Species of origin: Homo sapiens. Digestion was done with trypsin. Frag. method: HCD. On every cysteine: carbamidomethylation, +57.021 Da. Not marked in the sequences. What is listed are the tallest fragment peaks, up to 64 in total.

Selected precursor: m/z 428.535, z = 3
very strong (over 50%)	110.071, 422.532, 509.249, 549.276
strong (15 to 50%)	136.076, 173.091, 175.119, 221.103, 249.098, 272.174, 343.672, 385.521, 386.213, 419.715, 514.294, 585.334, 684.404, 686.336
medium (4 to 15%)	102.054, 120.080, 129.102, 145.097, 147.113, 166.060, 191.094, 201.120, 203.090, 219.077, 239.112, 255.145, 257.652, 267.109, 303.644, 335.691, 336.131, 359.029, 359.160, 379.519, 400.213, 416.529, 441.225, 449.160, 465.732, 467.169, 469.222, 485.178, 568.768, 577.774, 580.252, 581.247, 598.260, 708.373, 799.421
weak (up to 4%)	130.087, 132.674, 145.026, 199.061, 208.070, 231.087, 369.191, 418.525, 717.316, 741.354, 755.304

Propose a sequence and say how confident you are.
(+42.01)-SHSMIHYNPR
Certainty: 0.99
Alternatives: none found

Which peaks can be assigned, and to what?
110.07 Imm-H | 549.28 y4 | 422.53 parent-H2O+++ | 509.25 y8++ | 385.52 y9+++ | 343.67 y5++ | 686.34 y5 | 386.21 y3 | 249.10 b2-H2O | 272.17 y2 | 136.08 Imm-Y | 175.12 y1 | 467.17 b4-H2O | 580.25 b5-H2O | 469.22 internal HSMI | 336.13 b3-H2O | 400.21 y6++ | 255.15 y2-NH3 | 102.05 a1 | 485.18 b4 | 799.42 y6 | 359.16 b6-H2O++ | 577.77 y9++ | 219.08 internal SM | 267.11 b2 | 239.11 a2 | 598.26 b5 | 465.73 y7++ | 568.77 y9-H2O++ | 369.19 y3-NH3 | 717.32 b6-H2O